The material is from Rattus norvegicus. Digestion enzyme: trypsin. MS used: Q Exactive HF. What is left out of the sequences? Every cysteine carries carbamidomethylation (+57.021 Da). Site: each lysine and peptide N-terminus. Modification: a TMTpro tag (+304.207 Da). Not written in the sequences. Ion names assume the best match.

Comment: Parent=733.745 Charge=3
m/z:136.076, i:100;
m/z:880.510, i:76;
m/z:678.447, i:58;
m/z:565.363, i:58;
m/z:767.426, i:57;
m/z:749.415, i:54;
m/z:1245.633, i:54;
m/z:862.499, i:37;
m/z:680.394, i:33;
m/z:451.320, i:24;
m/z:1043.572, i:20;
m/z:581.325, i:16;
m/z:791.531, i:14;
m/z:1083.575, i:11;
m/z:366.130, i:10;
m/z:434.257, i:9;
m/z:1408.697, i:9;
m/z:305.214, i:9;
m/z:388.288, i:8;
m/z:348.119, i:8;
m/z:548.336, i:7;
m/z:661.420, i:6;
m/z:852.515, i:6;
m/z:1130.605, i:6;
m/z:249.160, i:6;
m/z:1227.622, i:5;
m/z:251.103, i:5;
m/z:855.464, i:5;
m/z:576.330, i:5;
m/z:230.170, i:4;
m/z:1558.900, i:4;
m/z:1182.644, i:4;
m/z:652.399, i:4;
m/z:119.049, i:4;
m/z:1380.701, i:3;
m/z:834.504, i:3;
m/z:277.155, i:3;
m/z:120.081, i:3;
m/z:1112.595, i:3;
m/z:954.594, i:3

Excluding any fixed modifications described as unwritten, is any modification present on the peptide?
No, none to report.

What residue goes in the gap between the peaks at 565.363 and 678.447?
Spacing 113.084 -> leucine or isoleucine (L/I), residue mass 113.084.

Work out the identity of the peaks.
mz,ion
120.08,imm F
136.08,imm Y
249.16,internal-LY-CO
251.10,internal-YS
277.16,internal-LY
305.21,tag ion
348.12,internal-YSD-H2O
366.13,internal-YSD
434.26,b1
451.32,y1
548.34,y2-NH3
565.36,y2
581.33,b2
652.40,a3
661.42,y3-NH3
678.45,y3
680.39,b3
749.42,b4-H2O
767.43,b4
791.53,y4
852.52,a5
862.50,b5-H2O
880.51,b5
954.59,y5
1043.57,b6
1112.60,b7-H2O
1130.61,b7
1227.62,b8-H2O
1245.63,b8
1380.70,a9
1408.70,b9

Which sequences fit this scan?
EFVSLYSDYILNK
Probability: 99%
Runners-up: nothing close

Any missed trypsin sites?
It has none.

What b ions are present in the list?
b1, b2, b3, b4, b5, b6, b7, b8 and b9.

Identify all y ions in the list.
y1, y2, y3, y4 and y5.